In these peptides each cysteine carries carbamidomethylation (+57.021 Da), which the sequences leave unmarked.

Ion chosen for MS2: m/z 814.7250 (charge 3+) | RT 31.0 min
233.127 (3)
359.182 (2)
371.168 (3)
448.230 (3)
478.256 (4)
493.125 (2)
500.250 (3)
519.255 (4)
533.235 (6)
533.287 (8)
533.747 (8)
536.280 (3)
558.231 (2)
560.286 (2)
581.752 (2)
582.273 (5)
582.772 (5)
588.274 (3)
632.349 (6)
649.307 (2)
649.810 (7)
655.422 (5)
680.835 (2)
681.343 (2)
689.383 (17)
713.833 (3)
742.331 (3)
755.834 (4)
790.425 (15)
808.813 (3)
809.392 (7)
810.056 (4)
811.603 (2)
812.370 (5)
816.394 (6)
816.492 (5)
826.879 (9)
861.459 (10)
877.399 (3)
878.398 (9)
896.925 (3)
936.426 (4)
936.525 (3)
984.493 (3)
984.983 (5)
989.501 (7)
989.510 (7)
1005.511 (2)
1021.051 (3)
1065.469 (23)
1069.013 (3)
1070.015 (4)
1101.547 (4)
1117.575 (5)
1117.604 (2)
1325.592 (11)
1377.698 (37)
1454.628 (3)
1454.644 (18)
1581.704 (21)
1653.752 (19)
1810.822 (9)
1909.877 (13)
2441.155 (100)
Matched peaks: [(533.287, "y5"), (632.349, "y6 +V"), (689.383, "y7 +G"), (790.425, "y8 +T"), (861.459, "y9 +A"), (989.510, "y11 +GA"), (1117.575, "y12 +Q"), (1377.698, "y14 +PY"), (936.426, "b8"), (1065.469, "b9 +E"), (533.235, "b9++"), (1325.592, "b11 +PY"), (755.834, "b13++ +QG"), (1581.704, "b14 +A"), (826.879, "b15++ +A"), (877.399, "b16++ +T"), (1810.822, "b17 +G"), (1909.877, "b18 +V"), (1069.013, "b21++ +GGI"), (680.835, "y14-NH3++"), (588.274, "internal PYQGAA")]
Assignment: SHNHPSYIEPYQGAATGVGGIMR (99%)
Theoretical neutral mass: 2441.1546 Da
Matched intensity: 42%
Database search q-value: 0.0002
Neutral mass: 2441.153 Da
Specificity: one end was not made by the enzyme
Order not fixed by the main ion series: S1-I8, P10-Y11, G19-I21, M22-R23

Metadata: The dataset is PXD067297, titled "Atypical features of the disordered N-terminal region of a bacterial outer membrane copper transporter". The sample was sourced from Caulobacter vibrioides NA1000. Sample details: strain: NA1000; medium: PYE. Protease used: trypsin. The spectra were recorded on timsTOF Pro.